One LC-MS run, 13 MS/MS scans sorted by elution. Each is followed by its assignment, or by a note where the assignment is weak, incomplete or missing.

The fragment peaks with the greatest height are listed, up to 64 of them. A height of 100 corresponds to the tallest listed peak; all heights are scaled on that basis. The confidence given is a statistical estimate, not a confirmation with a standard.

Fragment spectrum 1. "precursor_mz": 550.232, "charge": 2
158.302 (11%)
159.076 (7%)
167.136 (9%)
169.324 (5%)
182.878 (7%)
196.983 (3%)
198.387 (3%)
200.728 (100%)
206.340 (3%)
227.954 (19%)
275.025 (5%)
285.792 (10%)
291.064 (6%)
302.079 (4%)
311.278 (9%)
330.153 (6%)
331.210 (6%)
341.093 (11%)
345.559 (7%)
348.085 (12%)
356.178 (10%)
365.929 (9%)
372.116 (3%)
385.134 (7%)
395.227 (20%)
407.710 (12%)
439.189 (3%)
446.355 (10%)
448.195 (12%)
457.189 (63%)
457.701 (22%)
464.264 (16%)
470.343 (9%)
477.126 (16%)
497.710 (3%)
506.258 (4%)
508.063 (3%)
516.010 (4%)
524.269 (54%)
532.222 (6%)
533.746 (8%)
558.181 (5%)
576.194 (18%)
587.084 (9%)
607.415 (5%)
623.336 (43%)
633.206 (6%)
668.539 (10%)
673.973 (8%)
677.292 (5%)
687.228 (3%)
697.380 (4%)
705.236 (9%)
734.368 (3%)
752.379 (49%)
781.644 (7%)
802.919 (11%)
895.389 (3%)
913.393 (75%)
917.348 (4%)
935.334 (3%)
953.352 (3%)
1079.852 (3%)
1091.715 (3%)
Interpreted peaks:
159.076  a2
291.064  int(C[+58.0055]E)
348.085  b3
395.227  y3
448.195  y7-H2O^2+
477.126  b4
506.258  y4-H2O
524.269  y4
558.181  b5-H2O
576.194  b5
623.336  y5
687.228  b6-H2O
705.236  b6
734.368  y6-H2O
752.379  y6
895.389  y7-H2O
913.393  y7
935.334  b8-H2O
953.352  b8
Proposed peptide: N[+0.9840]AC[+58.0055]EVQ[+0.9840]TFK - high, 90%

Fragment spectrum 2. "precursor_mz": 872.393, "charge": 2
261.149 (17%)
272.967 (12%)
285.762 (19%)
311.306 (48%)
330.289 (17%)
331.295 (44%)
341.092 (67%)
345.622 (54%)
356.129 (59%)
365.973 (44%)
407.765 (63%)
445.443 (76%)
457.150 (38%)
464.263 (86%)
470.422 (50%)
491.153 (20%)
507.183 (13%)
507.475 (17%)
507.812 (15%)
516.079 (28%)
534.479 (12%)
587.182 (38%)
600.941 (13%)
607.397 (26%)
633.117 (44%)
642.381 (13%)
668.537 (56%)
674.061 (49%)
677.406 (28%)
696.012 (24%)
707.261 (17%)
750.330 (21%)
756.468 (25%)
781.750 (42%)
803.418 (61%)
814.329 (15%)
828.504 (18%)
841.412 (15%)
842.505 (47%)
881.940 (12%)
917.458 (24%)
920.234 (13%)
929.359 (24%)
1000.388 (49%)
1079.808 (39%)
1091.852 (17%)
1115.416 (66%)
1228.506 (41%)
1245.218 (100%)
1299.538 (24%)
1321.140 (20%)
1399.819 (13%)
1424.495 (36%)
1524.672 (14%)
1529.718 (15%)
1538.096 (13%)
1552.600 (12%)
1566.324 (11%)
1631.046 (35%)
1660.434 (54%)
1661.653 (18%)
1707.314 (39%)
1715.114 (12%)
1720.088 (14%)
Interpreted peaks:
750.330  y13^2+
814.329  y6
929.359  y7
1000.388  y8
1115.416  y9
1228.506  y10
1299.538  y11
Proposed peptide: IMTVAIDADEDEHQ(deam)R - high, 85%

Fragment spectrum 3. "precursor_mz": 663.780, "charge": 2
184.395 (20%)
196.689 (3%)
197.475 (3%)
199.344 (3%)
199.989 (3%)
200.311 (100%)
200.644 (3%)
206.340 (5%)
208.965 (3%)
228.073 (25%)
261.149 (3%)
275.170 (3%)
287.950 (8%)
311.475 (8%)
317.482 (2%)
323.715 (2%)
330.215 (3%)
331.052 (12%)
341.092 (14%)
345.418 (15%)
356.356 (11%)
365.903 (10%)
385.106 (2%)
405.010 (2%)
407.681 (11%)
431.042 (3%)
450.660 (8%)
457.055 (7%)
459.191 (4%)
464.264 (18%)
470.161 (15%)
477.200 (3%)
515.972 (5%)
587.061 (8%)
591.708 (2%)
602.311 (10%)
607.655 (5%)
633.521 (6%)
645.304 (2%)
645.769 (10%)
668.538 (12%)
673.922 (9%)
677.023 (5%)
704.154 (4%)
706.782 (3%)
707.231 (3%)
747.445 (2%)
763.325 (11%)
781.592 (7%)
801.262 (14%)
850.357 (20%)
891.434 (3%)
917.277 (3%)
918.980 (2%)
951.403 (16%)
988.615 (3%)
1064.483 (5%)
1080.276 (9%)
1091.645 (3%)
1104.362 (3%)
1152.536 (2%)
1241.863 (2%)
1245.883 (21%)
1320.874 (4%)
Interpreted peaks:
275.170  y3
459.191  b4-H2O
477.200  b4
602.311  y6
707.231  b6-H2O
763.325  y7
850.357  y8
951.403  y9
1064.483  y10
Proposed peptide: C[+58.0055]TLTSC[+58.0055]PTEAGK - high, 90%

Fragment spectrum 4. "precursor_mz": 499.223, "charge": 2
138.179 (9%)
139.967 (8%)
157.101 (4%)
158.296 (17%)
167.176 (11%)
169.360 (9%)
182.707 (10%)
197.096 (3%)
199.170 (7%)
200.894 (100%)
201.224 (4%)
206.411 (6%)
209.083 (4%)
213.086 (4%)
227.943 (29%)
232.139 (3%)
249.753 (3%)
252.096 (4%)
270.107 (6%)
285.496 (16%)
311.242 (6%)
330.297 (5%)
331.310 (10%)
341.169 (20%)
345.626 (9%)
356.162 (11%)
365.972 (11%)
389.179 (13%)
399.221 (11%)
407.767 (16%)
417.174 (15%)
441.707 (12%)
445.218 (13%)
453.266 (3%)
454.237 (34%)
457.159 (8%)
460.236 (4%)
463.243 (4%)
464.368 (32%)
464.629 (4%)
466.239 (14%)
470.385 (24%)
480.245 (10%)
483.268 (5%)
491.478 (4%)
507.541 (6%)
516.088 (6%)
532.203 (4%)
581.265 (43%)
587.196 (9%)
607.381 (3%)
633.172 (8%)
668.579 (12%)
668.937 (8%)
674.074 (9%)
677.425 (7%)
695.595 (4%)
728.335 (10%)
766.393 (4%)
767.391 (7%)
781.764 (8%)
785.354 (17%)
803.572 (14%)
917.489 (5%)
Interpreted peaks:
213.086  b2
232.139  y2
252.096  b3-H2O
270.107  b3
389.179  a4
417.174  b4
441.707  y8^2+
466.239  y4
532.203  b5
581.265  y5
728.335  y6
785.354  y7
Proposed peptide: N(deam)PGFDSFGR - very high, 99%

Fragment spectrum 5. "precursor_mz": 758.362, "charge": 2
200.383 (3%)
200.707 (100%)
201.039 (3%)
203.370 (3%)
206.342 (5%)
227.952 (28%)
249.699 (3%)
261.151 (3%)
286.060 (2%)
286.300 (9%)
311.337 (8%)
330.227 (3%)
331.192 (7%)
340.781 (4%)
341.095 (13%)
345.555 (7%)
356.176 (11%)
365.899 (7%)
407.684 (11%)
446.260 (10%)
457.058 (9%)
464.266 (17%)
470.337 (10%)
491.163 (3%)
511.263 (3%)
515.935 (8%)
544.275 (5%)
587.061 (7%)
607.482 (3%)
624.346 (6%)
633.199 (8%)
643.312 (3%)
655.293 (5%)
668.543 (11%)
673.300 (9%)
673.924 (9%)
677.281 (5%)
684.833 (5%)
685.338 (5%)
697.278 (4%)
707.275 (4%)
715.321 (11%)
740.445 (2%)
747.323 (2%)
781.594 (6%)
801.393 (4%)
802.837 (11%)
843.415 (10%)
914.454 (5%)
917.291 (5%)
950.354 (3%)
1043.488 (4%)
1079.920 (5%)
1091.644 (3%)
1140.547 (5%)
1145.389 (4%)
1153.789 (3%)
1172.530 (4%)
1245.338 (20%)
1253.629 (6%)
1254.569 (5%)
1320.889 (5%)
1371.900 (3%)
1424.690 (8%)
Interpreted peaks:
643.312  y12^2+
655.293  b6-H2O
673.300  b6
684.833  b13^2+
685.338  b13^2+ isotope
715.321  y7
801.393  b7
843.415  y8
914.454  y9
1043.488  y10
1140.547  b11
1172.530  y11
1253.629  b12
Proposed peptide: TEIEEAKPNGALDE - high, 90%

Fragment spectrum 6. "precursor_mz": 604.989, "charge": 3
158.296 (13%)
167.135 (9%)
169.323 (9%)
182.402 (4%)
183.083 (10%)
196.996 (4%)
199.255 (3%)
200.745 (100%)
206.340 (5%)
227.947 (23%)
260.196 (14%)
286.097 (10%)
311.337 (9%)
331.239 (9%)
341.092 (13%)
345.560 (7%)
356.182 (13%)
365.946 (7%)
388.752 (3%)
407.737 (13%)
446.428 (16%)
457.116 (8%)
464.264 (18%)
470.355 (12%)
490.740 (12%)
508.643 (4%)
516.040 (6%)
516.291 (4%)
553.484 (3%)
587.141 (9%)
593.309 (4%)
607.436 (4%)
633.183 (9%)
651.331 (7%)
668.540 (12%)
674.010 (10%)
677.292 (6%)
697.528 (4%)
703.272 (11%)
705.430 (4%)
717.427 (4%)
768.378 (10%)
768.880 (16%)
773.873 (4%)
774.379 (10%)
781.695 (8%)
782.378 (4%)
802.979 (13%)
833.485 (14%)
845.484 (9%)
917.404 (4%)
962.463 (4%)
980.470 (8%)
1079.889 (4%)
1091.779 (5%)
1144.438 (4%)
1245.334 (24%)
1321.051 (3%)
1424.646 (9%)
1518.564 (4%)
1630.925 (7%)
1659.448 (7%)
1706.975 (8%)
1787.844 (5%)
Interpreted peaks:
260.196  y2
490.740  y8^2+
516.291  b9^2+
651.331  y5
705.430  b6
768.378  b13-H2O^2+
768.880  b13-NH3^2+
782.378  y6
833.485  b7
962.463  y8-H2O
980.470  y8
Proposed peptide: LLDHILQPTMFEDIK - moderate, 80%

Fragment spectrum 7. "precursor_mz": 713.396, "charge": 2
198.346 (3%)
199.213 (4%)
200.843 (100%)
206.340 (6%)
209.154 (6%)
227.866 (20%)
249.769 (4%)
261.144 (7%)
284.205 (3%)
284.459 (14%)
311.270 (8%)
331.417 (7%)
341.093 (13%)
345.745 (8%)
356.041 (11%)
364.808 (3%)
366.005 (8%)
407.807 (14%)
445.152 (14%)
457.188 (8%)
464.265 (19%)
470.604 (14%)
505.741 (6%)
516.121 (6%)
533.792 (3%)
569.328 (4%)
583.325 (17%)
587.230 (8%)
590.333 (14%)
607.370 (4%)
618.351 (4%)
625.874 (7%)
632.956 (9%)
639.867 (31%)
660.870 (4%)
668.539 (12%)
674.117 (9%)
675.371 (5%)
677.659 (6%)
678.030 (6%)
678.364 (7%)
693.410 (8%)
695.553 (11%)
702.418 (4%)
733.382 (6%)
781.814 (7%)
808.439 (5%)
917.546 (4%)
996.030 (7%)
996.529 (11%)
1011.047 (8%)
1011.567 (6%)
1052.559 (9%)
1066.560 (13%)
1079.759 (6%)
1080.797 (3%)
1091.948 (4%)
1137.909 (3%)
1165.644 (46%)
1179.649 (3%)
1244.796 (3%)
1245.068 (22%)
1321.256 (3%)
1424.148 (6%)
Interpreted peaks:
261.144  y2
583.325  b10^2+
618.351  y5
639.867  b11^2+
693.410  b6
733.382  y6
808.439  b7
1052.559  b9
1066.560  y9
1165.644  b10
Proposed peptide: FLVPHVDPFILE - low, 50% / FVLPHVDPFILE - low, 45%
These differ by one swap of neighbours.

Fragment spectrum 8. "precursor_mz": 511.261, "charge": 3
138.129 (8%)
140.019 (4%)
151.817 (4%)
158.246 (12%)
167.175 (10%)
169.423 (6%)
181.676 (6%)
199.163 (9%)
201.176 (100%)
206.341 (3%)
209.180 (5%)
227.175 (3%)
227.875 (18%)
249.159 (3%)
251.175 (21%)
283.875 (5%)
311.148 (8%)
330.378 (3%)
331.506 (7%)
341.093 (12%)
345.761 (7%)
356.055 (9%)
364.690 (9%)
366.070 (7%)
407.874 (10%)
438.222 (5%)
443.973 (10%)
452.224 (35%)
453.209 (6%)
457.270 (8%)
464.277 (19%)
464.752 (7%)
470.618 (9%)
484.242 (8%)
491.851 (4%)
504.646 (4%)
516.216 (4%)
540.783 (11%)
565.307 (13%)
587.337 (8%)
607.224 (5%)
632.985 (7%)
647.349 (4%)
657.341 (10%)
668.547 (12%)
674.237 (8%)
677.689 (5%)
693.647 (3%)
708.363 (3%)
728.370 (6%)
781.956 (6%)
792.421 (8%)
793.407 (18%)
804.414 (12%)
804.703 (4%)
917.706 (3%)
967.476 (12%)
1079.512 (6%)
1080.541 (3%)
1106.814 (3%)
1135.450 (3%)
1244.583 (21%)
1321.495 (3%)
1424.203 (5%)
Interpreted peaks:
364.690  y5^2+
438.222  y6^2+
452.224  y3
565.307  y4
657.341  b6
728.370  y5
804.414  b7
967.476  b8
Proposed peptide: LDSQ(deam)VLFYIYNR - very low, 35%

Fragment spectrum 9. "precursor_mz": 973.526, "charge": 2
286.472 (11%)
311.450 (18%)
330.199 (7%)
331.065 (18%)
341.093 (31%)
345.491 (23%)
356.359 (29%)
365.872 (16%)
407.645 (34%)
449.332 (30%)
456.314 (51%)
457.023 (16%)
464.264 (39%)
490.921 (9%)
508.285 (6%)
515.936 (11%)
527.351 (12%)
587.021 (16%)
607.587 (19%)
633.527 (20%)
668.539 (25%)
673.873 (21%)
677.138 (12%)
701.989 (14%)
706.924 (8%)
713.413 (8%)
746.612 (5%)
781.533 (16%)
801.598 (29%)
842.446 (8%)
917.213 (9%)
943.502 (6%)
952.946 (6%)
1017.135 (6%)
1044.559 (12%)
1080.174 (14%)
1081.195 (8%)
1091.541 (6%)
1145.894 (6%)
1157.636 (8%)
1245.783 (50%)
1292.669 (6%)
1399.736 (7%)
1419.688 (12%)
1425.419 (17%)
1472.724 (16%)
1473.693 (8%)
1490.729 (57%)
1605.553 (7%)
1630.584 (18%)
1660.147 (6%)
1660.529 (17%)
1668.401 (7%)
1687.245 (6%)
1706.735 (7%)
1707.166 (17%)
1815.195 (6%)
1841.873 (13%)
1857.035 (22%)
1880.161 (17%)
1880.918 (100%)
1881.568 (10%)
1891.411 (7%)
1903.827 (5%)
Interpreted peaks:
456.314  y4
527.351  y5
713.413  y7
943.502  y9
1044.559  y10
1157.636  y11
1419.688  b14
1472.724  b15-H2O
1490.729  b15
Proposed peptide: AGADIVYVITTEDAAPVIK - high, 90%

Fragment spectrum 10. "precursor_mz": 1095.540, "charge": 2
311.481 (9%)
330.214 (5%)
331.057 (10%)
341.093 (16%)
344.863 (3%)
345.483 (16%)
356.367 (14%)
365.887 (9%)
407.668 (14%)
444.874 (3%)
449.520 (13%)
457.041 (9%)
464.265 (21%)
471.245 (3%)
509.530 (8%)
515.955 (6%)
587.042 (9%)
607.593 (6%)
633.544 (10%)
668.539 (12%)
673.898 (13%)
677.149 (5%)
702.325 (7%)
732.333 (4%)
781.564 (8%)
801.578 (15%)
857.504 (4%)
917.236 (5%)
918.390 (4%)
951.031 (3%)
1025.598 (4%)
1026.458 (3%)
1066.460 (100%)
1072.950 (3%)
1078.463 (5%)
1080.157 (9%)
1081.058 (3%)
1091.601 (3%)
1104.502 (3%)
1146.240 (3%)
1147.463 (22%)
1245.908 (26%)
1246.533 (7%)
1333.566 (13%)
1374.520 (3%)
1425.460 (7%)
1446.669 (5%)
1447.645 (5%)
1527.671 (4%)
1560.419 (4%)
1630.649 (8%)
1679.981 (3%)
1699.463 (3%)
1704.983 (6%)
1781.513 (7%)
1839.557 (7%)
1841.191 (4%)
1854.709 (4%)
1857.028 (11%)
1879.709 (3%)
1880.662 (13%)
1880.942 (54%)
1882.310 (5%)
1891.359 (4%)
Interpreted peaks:
732.333  y6
857.504  b8
918.390  y8
1025.598  b10-H2O
1147.463  y11
1246.533  y12
1333.566  y13
Proposed peptide: YPGLTVLLSVGGDADTEEPEK - high, 85%

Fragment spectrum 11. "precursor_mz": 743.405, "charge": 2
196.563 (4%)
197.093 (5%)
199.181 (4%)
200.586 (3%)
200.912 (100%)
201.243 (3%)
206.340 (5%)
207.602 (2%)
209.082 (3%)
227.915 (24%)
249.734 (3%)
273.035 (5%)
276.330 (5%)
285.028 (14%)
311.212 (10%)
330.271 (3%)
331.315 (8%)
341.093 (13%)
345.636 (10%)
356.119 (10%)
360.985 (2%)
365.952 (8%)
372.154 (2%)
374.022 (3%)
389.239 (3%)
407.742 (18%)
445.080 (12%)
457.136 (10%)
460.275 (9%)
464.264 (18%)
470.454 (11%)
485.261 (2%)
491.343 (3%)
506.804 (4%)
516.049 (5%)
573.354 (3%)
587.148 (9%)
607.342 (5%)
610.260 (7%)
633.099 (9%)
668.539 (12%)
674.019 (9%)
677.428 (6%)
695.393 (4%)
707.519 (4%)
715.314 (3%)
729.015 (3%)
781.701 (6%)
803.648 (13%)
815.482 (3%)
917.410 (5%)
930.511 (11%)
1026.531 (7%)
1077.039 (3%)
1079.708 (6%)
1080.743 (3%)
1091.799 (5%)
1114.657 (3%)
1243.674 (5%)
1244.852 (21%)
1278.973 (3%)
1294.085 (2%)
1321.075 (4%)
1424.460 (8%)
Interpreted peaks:
389.239  y3
460.275  y4
573.354  y5
815.482  y7
930.511  y8
1026.531  b9
1243.674  y11
Proposed peptide: IQ(deam)EAIDQ(deam)LLALEK - moderate, 75%

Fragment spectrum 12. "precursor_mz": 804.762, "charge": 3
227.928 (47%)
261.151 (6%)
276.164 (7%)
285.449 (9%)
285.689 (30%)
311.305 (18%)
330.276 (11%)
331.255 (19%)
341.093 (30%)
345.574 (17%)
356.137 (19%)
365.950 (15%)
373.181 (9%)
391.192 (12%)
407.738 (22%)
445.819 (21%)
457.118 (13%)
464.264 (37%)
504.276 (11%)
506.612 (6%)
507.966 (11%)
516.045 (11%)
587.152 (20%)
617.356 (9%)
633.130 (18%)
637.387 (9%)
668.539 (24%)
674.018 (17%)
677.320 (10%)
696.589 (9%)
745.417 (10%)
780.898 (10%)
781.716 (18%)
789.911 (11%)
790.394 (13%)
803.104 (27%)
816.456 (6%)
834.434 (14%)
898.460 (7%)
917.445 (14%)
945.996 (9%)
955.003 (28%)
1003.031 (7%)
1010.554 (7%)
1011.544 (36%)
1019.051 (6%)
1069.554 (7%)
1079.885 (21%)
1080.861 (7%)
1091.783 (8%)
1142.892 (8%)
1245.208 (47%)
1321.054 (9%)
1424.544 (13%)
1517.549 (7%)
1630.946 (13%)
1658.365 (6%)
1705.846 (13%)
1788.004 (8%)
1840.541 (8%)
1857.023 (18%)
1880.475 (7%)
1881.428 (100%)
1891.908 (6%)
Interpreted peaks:
276.164  y2
373.181  y3-H2O
391.192  y3
504.276  y4
617.356  y5
677.320  b6
745.417  y6
789.911  b15-H2O^2+
816.456  y7
834.434  b16^2+
898.460  b17^2+
945.996  b18-H2O^2+
955.003  b18^2+
1003.031  b19-NH3^2+
1011.544  b19^2+
1019.051  y19^2+
Proposed peptide: DFLSDVSIAHTPLSLAQLLDTR - high, 90%

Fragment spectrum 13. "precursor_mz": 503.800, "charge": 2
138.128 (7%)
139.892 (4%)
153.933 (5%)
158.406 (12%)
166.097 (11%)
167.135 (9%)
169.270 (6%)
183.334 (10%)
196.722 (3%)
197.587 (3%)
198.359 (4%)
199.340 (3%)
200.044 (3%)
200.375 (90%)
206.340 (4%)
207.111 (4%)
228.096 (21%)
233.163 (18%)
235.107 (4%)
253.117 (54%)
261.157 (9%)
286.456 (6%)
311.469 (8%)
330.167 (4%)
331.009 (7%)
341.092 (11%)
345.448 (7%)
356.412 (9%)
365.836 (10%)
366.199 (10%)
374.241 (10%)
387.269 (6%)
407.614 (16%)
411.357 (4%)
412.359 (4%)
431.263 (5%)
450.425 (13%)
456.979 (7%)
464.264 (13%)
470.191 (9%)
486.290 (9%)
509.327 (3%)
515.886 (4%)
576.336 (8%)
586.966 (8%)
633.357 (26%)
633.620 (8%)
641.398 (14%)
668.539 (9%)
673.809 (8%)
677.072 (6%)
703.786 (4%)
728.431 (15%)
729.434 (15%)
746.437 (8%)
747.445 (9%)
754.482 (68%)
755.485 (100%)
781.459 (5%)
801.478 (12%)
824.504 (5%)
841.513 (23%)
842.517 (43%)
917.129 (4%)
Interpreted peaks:
233.163  a2
235.107  y2-H2O
253.117  y2
261.157  b2
366.199  y3
374.241  b3
431.263  b4
576.336  y5
633.357  y6
641.398  b6
728.431  y7-H2O
746.437  y7
754.482  b7
841.513  b8
Proposed peptide: FILGPLLSF - very high, 99%

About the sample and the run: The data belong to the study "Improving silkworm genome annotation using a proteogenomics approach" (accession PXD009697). This sample is of Bombyx mori origin. Proteogenomic reannotation of the silkworm genome using about 9.8 million mass spectra pooled from earlier proteomics analyses of many silkworm tissues (silk glands, gonads, head, brain, endocrine glands, hemolymph, fat body, embryo) of domestic silkworm and posterior silk gland of wild silkworm. Spectra were searched to find new genes, splice variants and corrected gene models. Enzyme: trypsin. Which instrument? LTQ Orbitrap.